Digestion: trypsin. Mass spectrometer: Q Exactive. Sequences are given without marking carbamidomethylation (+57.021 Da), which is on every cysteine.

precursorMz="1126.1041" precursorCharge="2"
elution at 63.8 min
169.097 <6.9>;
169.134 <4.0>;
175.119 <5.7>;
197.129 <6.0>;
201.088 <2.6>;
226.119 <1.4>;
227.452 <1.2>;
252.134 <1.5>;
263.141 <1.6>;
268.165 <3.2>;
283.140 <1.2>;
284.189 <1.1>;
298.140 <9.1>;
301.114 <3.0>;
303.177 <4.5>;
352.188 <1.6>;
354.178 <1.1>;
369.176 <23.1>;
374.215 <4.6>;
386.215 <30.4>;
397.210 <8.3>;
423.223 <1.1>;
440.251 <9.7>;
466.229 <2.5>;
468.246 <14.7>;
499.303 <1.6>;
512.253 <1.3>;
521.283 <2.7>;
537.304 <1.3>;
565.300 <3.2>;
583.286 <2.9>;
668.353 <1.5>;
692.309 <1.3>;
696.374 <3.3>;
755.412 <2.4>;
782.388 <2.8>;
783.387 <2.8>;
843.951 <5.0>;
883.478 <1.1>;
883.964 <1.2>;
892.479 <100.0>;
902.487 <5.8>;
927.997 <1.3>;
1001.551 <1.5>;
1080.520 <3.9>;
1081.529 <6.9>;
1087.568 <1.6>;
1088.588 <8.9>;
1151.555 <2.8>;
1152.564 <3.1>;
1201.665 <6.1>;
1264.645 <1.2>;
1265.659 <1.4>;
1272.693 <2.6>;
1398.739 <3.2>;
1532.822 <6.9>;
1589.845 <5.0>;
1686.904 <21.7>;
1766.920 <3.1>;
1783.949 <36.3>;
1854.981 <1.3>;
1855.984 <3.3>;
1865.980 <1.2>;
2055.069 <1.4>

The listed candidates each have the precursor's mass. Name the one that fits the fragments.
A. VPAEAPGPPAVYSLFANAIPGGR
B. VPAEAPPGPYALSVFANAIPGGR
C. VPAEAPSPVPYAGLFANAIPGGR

The answer is B.

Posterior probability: 0.90
What each peak is:
169.097	PA internal
169.134	a2
175.119	y1
197.129	b2
201.088	AE internal
252.134	PPG internal
268.165	b3
298.140	PAE internal
369.176	PAEA internal
386.215	y4
397.210	b4
440.251	a5
466.229	PAEAP internal
468.246	b5
499.303	y5
512.253	PPGPY internal
537.304	a6
565.300	b6
583.286	PPGPYA internal
755.412	y8
843.951	y17(2+)
883.478	y18-H2O(2+)
883.964	y18-NH3(2+)
892.479	y18(2+)
902.487	y9
927.997	y19(2+)
1001.551	y10
1088.588	y11
1201.665	y12
1532.822	y15
1589.845	y16
1686.904	y17
1766.920	y18-NH3
1783.949	y18
1854.981	y19
1865.980	b19
2055.069	y21